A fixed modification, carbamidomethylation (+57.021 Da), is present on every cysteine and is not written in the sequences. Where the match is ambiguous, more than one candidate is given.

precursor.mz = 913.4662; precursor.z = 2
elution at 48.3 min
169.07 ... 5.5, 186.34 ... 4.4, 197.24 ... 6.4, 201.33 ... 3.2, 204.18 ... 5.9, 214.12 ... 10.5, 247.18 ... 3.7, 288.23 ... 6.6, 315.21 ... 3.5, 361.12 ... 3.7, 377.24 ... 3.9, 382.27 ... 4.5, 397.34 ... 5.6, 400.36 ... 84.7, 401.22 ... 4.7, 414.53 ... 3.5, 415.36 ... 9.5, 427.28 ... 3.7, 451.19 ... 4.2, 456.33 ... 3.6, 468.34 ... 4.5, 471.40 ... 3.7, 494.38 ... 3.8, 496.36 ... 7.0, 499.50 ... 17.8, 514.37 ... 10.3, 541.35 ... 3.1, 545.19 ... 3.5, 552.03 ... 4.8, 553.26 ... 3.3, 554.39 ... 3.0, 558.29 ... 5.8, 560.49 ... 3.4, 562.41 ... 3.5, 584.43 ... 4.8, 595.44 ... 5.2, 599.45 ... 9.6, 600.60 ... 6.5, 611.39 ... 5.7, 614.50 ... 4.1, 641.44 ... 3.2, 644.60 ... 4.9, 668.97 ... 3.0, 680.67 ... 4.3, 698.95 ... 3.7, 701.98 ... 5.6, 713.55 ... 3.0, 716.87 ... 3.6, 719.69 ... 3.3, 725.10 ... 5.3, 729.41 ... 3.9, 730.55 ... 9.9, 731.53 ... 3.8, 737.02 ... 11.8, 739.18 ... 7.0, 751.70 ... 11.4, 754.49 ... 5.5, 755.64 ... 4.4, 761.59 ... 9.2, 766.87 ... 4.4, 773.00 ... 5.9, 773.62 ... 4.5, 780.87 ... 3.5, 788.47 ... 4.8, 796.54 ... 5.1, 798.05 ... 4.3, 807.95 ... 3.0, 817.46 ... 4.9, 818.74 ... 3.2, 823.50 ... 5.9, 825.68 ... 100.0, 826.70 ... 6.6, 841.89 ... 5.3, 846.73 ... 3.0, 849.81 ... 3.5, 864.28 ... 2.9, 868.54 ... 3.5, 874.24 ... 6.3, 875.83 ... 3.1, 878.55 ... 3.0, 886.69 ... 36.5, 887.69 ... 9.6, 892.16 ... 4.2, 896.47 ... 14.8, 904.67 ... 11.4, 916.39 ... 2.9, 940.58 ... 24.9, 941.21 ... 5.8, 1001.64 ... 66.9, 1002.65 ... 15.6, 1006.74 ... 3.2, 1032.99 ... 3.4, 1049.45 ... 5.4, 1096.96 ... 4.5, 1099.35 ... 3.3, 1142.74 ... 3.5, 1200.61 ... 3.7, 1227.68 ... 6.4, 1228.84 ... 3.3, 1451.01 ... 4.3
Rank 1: GRYPAILDDPEQGPAAR
Confidence: high
Mods: none | Explained intensity: 41% | Bond coverage: 6 of 16 | Residues whose order the peaks leave open: G1-R2, P4-D8, P10-E11, G13-R17
Ion assignments:
  825.68 y8
  1001.64 b9
  886.69 b8
  940.58 y9
  1002.65 b9 13C
  904.67 parent-H2O++
  214.12 b2
  887.69 b8 13C
  599.45 y6
  826.70 y8 13C
  1227.68 b11
  197.24 b2-NH3
  397.34 y4-NH3
  754.49 b7-NH3
  186.34 a2
  377.24 b3
  471.40 y5
  456.33 b4-H2O
  868.54 b8-H2O
  1228.84 b11 13C

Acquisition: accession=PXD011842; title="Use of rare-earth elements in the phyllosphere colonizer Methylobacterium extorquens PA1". This sample is of Methylorubrum extorquens PA1 origin. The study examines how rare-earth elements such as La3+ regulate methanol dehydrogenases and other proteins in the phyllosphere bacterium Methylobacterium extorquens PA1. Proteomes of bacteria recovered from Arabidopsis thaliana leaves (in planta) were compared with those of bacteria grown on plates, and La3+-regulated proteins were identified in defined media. Recorded for this sample: strain: PA1; material: bacterial cells. Digest: trypsin. Which instrument and fragmentation? Orbitrap Fusion and HCD. Fragment masses are of low resolution, good to about 0.5 m/z.